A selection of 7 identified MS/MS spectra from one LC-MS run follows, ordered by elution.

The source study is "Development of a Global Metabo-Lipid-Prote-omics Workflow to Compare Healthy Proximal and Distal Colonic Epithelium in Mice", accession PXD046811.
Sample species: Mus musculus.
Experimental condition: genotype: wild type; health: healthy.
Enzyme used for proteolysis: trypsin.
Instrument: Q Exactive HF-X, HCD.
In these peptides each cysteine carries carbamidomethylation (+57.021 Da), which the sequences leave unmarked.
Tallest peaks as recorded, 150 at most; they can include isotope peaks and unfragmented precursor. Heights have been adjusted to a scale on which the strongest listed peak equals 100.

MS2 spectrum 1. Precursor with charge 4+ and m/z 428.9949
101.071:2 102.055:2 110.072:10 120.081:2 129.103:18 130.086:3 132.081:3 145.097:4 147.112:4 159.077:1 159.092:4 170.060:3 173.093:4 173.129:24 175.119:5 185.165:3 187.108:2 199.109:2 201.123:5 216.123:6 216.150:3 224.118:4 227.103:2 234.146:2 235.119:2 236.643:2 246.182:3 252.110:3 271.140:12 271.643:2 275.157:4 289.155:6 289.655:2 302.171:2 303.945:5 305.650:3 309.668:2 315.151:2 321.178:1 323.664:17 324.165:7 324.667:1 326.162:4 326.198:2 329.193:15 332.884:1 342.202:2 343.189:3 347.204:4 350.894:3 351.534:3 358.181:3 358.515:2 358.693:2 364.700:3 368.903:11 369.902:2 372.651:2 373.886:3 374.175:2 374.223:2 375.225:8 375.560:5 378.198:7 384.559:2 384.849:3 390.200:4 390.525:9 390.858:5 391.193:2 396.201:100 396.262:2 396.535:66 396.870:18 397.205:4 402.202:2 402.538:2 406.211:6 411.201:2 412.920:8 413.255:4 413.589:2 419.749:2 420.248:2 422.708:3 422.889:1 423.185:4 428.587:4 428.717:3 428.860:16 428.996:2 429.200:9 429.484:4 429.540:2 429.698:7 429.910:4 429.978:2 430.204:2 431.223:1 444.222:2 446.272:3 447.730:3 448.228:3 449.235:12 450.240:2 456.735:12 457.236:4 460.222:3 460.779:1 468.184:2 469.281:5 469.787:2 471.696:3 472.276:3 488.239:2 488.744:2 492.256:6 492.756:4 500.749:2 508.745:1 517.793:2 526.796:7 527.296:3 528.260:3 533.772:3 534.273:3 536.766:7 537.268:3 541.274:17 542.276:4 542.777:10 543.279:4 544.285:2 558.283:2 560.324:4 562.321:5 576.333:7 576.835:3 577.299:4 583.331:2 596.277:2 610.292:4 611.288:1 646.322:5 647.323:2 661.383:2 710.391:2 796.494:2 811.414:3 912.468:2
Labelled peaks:
m/z 147.112: y1
m/z 234.146: y2
m/z 321.178: y3
m/z 378.198: y4
m/z 449.235: y5
m/z 562.321: y6
m/z 661.383: y7
m/z 710.391: b6
m/z 419.749: b7²⁺
m/z 469.281: b8²⁺
m/z 526.796: b9²⁺
m/z 351.534: b9³⁺
m/z 576.333: b10²⁺
m/z 384.559: b10³⁺
m/z 129.103: y1-H2O
m/z 130.086: y1-NH3
m/z 431.223: y5-H2O
m/z 517.793: b9-H2O²⁺
m/z 428.996: parent⁴⁺
m/z 101.071: imm. Q
m/z 102.055: imm. E
m/z 420.248: b7²⁺ isotope
m/z 450.240: y5 isotope
m/z 469.787: b8²⁺ isotope
m/z 527.296: b9²⁺ isotope
m/z 576.835: b10²⁺ isotope
Candidate: RKPQAEKVDVIAGSSK
Probability correct: 90%
Other possibilities: none
Mods: none; Calculated mass: 1711.9581 Da; Mass error: -4.4 ppm
Further peaks fit a co-eluting peptide: SLTATGGNHVTAR, 3+, precursor 428.89. Ions: y1 175.119, b2 201.123, b3 302.171, y3 347.204, y4 446.272, y5 583.331, y8 811.414, y9 912.468

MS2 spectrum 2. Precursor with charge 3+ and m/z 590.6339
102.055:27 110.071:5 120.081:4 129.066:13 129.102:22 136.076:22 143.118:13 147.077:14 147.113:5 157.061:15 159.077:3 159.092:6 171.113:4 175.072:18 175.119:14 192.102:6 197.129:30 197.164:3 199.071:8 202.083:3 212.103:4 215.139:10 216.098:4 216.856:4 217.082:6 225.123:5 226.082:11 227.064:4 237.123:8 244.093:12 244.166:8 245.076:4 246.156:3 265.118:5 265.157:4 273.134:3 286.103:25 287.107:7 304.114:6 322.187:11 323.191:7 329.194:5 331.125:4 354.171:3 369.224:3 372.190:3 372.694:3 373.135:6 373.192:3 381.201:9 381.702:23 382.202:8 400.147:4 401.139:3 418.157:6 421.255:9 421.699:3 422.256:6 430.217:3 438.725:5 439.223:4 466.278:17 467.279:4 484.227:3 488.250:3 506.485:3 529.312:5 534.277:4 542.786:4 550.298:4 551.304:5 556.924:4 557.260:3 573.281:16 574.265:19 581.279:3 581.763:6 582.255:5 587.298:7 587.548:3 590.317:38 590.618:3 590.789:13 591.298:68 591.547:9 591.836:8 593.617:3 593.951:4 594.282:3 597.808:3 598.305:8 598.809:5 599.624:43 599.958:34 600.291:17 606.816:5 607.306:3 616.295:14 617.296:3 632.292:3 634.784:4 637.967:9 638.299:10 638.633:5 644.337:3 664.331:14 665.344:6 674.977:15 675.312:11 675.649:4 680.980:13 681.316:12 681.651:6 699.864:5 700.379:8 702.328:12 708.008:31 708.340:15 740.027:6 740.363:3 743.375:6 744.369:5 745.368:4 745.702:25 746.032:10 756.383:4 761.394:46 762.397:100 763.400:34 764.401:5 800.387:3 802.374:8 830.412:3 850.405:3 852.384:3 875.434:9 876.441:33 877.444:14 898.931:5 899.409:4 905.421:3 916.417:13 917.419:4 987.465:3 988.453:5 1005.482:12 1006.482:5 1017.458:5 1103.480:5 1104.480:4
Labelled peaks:
m/z 175.119: y1
m/z 369.224: y3
m/z 466.278: y4
m/z 700.379: y6
m/z 542.786: y9²⁺
m/z 606.816: y10²⁺
m/z 699.864: y11²⁺
m/z 743.375: y12²⁺
m/z 800.387: y13²⁺
m/z 171.113: b2
m/z 372.190: b4
m/z 534.277: y9-NH3²⁺
m/z 598.305: y10-NH3²⁺
m/z 354.171: b4-H2O
m/z 143.118: a2
m/z 110.071: imm. H
m/z 159.092: imm. W
m/z 467.279: y4 isotope
m/z 598.809: y10-NH3²⁺ isotope
Candidate: GLNSWQQQQPHPPPR
Probability correct: 90%
Other possibilities: none
Mods: none; Calculated mass: 1768.8757 Da; Mass error: +2.3 ppm

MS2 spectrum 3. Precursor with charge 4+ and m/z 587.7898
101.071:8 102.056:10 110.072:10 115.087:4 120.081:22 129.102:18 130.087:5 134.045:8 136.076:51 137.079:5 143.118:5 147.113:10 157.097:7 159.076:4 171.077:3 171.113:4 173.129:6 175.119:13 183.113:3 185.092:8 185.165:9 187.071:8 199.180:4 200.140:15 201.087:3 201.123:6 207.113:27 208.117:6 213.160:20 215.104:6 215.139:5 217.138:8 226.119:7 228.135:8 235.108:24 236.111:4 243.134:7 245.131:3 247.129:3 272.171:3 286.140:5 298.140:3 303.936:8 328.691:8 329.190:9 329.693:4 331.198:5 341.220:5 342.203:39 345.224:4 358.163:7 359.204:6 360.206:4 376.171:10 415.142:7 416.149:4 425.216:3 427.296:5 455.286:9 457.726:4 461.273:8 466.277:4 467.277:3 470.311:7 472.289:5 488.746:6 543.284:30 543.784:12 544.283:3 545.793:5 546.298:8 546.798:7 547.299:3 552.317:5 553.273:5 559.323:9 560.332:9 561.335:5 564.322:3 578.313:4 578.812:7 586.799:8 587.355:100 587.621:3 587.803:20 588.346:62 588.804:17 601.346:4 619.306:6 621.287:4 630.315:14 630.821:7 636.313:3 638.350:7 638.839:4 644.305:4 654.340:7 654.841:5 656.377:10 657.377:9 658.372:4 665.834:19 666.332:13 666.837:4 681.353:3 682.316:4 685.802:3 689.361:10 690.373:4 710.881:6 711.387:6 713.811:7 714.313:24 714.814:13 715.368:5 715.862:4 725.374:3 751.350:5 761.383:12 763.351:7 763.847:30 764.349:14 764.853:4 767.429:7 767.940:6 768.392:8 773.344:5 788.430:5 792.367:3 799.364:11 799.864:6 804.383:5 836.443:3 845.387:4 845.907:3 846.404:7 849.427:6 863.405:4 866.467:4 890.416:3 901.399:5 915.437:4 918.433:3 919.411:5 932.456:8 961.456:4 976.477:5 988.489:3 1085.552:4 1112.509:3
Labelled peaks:
m/z 175.119: y1
m/z 689.361: y6
m/z 788.430: y7
m/z 1085.552: y10
m/z 543.284: y10²⁺
m/z 630.315: y12²⁺
m/z 665.834: y13²⁺
m/z 715.368: y14²⁺
m/z 919.411: b8
m/z 644.305: b6-H2O
m/z 773.344: b7-H2O
m/z 901.399: b8-H2O
m/z 102.056: a1
m/z 101.071: imm. Q
m/z 120.081: imm. F
m/z 543.784: y10²⁺ isotope
m/z 544.283: y10²⁺ 2nd isotope
m/z 630.821: y12²⁺ isotope
m/z 666.332: y13²⁺ isotope
m/z 666.837: y13²⁺ 2nd isotope
Candidate: EFKEAGEQVASSPAEVAEKADR
Probability correct: 90%
Other possibilities: none
Mods: none; Calculated mass: 2347.1292 Da; Mass error: +0.4 ppm

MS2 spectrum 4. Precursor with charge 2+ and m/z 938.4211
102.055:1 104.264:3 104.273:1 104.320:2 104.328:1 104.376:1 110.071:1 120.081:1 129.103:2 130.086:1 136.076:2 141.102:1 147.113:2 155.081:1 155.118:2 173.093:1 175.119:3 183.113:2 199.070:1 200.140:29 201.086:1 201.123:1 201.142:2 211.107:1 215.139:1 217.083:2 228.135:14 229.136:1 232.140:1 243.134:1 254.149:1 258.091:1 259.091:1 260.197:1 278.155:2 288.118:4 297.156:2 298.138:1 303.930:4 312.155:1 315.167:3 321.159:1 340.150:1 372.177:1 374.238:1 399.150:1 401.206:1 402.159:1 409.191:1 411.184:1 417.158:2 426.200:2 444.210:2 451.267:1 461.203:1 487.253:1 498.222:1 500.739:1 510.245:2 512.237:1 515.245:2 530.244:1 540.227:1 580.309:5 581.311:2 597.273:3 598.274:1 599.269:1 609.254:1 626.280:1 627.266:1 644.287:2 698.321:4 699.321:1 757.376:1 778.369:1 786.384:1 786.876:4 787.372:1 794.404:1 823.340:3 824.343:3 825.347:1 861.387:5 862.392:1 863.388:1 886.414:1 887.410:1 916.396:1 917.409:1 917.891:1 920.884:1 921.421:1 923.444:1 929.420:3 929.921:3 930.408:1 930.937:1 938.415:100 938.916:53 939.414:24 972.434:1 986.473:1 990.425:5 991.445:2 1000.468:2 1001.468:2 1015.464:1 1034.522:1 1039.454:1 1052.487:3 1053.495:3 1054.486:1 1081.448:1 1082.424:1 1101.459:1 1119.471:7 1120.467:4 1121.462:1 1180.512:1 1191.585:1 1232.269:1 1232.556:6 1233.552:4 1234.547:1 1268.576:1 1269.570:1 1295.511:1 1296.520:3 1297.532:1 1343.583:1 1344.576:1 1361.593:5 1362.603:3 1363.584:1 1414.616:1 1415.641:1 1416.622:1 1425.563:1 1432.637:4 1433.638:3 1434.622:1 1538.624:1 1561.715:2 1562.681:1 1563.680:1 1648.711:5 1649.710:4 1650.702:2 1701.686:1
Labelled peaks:
m/z 147.113: y1
m/z 278.155: y2
m/z 409.191: y3
m/z 510.245: y4
m/z 597.273: y5
m/z 698.321: y6
m/z 861.387: y7
m/z 990.425: y8
m/z 1119.471: y9
m/z 1232.556: y10
m/z 1361.593: y11
m/z 1432.637: y12
m/z 1648.711: y14
m/z 228.135: b2
m/z 315.167: b3
m/z 444.210: b4
m/z 515.245: b5
m/z 644.287: b6
m/z 757.376: b7
m/z 886.414: b8
m/z 1015.464: b9
m/z 129.103: y1-H2O
m/z 130.086: y1-NH3
m/z 1101.459: y9-H2O
m/z 1343.583: y11-H2O
m/z 1414.616: y12-H2O
m/z 211.107: b2-NH3
m/z 297.156: b3-H2O
m/z 298.138: b3-NH3
m/z 426.200: b4-H2O
m/z 498.222: b5-NH3
m/z 626.280: b6-H2O
m/z 627.266: b6-NH3
m/z 200.140: a2
m/z 487.253: a5
m/z 929.420: parent-H2O²⁺
m/z 173.093: int(EA-CO)
m/z 183.113: int(IS-H2O)
m/z 199.070: int(SE-H2O)
m/z 201.086: int(EA)
m/z 201.123: int(IS)
m/z 215.139: int(EL-CO)
m/z 217.083: int(SE)
m/z 243.134: int(EL)
m/z 259.091: int(EE)
m/z 288.118: int(SEA)
m/z 372.177: int(ELE)
m/z 401.206: int(ISEA)
m/z 102.055: imm. E
m/z 136.076: imm. Y
m/z 201.142: a2 isotope
m/z 229.136: b2 isotope
m/z 598.274: y5 isotope
m/z 699.321: y6 isotope
m/z 862.392: y7 isotope
m/z 863.388: y7 2nd isotope
m/z 887.410: b8 isotope
m/z 929.921: parent-H2O²⁺ isotope
m/z 1120.467: y9 isotope
m/z 1121.462: y9 2nd isotope
m/z 1233.552: y10 isotope
m/z 1234.547: y10 2nd isotope
m/z 1344.576: y11-H2O isotope
m/z 1362.603: y11 isotope
m/z 1433.638: y12 isotope
m/z 1649.710: y14 isotope
m/z 1650.702: y14 2nd isotope
Candidate: NISEAELEEYTSTMMK
Probability correct: 99%
Other possibilities: none
Mods: none; Calculated mass: 1874.8278 Da; Mass error: -0.1 ppm

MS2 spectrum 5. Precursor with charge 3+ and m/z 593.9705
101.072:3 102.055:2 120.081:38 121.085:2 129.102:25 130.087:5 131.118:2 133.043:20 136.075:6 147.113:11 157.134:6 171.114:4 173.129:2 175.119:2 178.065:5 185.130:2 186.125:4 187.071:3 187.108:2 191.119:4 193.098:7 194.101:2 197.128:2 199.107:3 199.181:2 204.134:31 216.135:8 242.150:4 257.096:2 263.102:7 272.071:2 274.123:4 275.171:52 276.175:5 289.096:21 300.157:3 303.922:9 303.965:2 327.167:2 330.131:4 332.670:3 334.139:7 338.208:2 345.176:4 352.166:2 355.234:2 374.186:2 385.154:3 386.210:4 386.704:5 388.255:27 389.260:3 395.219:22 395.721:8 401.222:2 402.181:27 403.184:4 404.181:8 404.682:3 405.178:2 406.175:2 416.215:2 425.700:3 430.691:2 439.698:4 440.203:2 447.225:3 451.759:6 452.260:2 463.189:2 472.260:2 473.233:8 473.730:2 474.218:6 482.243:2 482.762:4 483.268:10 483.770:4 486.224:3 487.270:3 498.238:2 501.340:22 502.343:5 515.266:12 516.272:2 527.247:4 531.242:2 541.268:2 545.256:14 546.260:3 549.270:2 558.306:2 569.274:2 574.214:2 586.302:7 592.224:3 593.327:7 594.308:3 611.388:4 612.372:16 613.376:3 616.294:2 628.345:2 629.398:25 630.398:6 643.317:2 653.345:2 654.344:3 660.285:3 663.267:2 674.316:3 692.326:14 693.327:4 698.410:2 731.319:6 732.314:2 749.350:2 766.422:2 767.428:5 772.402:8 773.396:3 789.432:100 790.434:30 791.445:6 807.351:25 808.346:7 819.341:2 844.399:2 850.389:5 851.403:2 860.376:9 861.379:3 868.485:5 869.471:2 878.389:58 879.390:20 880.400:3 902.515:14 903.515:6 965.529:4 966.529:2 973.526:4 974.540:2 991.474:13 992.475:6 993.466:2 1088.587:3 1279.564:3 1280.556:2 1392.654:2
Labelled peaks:
m/z 147.113: y1
m/z 204.134: y2
m/z 275.171: y3
m/z 388.255: y4
m/z 501.340: y5
m/z 629.398: y6
m/z 789.432: y7
m/z 395.219: y7²⁺
m/z 902.515: y8
m/z 451.759: y8²⁺
m/z 1088.587: y10
m/z 216.135: b2
m/z 345.176: b3
m/z 474.218: b4
m/z 545.256: b5
m/z 692.326: b6
m/z 807.351: b7
m/z 404.181: b7²⁺
m/z 878.389: b8
m/z 439.698: b8²⁺
m/z 991.474: b9
m/z 1279.564: b11
m/z 1392.654: b12
m/z 129.102: y1-H2O
m/z 130.087: y1-NH3
m/z 186.125: y2-H2O
m/z 187.108: y2-NH3
m/z 612.372: y6-NH3
m/z 772.402: y7-NH3
m/z 386.704: y7-NH3²⁺
m/z 199.107: b2-NH3
m/z 327.167: b3-H2O
m/z 527.247: b5-H2O
m/z 674.316: b6-H2O
m/z 860.376: b8-H2O
m/z 430.691: b8-H2O²⁺
m/z 850.389: a8
m/z 157.134: int(AI-CO)
m/z 185.130: int(AI)
m/z 187.071: int(DA)
m/z 242.150: int(QL)
m/z 263.102: int(FD)
m/z 274.123: int(IC)
m/z 289.096: int(CQ)
m/z 300.157: int(DAI)
m/z 330.131: int(EEA)
m/z 334.139: int(AFD)
m/z 355.234: int(QLI)
m/z 402.181: int(ICQ)
m/z 405.178: int(AFDA)
m/z 447.225: int(FDAI)
m/z 515.266: int(ICQL)
m/z 101.072: imm. Q
m/z 102.055: imm. E
m/z 120.081: imm. F
m/z 133.043: imm. C(cam)
m/z 121.085: imm. F isotope
m/z 276.175: y3 isotope
m/z 389.260: y4 isotope
m/z 395.721: y7²⁺ isotope
m/z 403.184: int(ICQ) isotope
m/z 404.682: b7²⁺ isotope
m/z 440.203: b8²⁺ isotope
m/z 452.260: y8²⁺ isotope
m/z 502.343: y5 isotope
m/z 516.272: int(ICQL) isotope
m/z 546.260: b5 isotope
m/z 613.376: y6-NH3 isotope
m/z 630.398: y6 isotope
m/z 693.327: b6 isotope
m/z 790.434: y7 isotope
m/z 861.379: b8-H2O isotope
m/z 879.390: b8 isotope
m/z 880.400: b8 2nd isotope
m/z 903.515: y8 isotope
m/z 992.475: b9 isotope
m/z 1280.556: b11 isotope
Candidate: SKEEAFDAICQLIAGK
Probability correct: 99%
Other possibilities: none
Mods: only the fixed ones; Calculated mass: 1778.8873 Da; Mass error: +1.3 ppm

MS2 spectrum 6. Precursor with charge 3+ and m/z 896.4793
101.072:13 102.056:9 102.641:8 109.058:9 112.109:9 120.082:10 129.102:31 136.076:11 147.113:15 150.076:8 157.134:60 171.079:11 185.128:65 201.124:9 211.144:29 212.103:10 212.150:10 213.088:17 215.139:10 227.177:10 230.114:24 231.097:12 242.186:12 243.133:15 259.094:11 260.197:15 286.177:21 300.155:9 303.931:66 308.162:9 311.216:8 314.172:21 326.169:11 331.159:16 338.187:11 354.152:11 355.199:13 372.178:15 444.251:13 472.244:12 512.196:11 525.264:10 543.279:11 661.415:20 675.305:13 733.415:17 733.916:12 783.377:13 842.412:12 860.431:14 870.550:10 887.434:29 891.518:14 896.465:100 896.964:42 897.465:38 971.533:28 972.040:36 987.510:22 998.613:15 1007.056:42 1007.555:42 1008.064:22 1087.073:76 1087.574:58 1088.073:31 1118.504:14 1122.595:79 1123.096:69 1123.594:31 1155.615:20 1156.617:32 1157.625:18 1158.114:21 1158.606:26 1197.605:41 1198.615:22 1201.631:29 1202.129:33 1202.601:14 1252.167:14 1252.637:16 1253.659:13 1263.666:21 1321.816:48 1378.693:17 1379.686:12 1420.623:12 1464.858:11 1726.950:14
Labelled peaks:
m/z 147.113: y1
m/z 260.197: y2
m/z 891.518: y16²⁺
m/z 971.533: y17²⁺
m/z 1007.056: y18²⁺
m/z 1087.073: y19²⁺
m/z 1122.595: y20²⁺
m/z 1201.631: y22²⁺
m/z 1252.167: y23²⁺
m/z 185.128: b2
m/z 286.177: b3
m/z 444.251: b5
m/z 675.305: b7
m/z 129.102: y1-H2O
m/z 242.186: y2-H2O
m/z 355.199: b4-H2O
m/z 157.134: a2
m/z 212.103: int(SAA-H2O)
m/z 230.114: int(SAA)
m/z 331.159: int(TSAA)
m/z 101.072: imm. Q
m/z 102.056: imm. E
m/z 972.040: y17²⁺ isotope
m/z 1007.555: y18²⁺ isotope
m/z 1008.064: y18²⁺ 2nd isotope
m/z 1087.574: y19²⁺ isotope
m/z 1088.073: y19²⁺ 2nd isotope
m/z 1123.096: y20²⁺ isotope
m/z 1123.594: y20²⁺ 2nd isotope
m/z 1202.129: y22²⁺ isotope
Candidate: ALTSAACACSALQVEVDRLQALVLK
Probability correct: 90%
Other possibilities: none
Mods: only the fixed ones; Calculated mass: 2686.4146 Da; Mass error: +0.5 ppm

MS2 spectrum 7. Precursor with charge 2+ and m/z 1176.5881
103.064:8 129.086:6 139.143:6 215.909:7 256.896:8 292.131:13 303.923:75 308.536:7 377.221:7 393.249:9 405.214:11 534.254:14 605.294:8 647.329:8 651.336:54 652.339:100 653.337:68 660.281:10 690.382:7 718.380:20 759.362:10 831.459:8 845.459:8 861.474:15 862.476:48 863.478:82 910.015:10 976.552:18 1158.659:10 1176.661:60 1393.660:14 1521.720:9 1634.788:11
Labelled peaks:
m/z 759.362: y8
m/z 1393.660: y13
m/z 1521.720: y14
m/z 1634.788: y15
m/z 292.131: b3
m/z 405.214: b4
m/z 534.254: b5
m/z 647.329: b6
m/z 718.380: b7
m/z 831.459: b8
m/z 377.221: a4
m/z 690.382: a7
Candidate: GAYIELALQTYQEIVTSHSAAS
Probability correct: 90%
Other possibilities: none
Mods: none; Calculated mass: 2351.1645 Da; Mass error: -1.2 ppm